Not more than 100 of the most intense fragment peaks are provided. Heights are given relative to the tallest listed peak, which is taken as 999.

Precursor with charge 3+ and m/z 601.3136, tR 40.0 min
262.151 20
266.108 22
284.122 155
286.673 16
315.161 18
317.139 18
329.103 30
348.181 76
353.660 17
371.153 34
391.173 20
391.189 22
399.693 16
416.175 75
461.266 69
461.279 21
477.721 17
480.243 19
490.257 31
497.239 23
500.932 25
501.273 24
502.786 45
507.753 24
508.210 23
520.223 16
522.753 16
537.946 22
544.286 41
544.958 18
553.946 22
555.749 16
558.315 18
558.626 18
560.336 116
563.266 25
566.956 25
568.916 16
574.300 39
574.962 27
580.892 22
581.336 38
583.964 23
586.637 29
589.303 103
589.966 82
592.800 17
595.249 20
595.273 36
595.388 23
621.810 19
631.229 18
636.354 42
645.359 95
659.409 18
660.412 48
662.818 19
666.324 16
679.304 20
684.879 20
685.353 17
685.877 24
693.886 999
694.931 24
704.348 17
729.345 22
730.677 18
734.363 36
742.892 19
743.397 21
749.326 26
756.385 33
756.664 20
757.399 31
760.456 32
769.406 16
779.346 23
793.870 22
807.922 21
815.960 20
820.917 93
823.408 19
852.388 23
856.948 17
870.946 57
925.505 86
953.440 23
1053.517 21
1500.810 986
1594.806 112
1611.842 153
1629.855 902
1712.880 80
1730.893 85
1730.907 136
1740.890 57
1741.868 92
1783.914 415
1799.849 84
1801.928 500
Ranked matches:
1. ATENPERPFTVVLGGSK - very high, 99%
Calculated monoisotopic mass: 1800.9370 Da; Precursor mass error: -10.0 ppm; Order taken from the database: E6-R7, P8-F9, G15-K17
Labelled peaks:
b3-18	284.122
y4	348.181
b7-17(2+)	391.173
b7(2+)	399.693
b4	416.175
y5	461.266
y10(2+)	502.786
y6	560.336
b10-18(2+)	563.266
b11(2+)	621.810
y12-18(2+)	636.354
y12(2+)	645.359
y7	659.409
b12-17(2+)	662.818
y13-18(2+)	684.879
y13(2+)	693.886
b14(2+)	756.385
y8	760.456
y16-18(2+)	856.948
y14	1500.810
y15-18	1611.842
y15	1629.855
y16-18	1712.880
y16	1730.907
precursor	1801.928

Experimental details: The digestion used trypsin.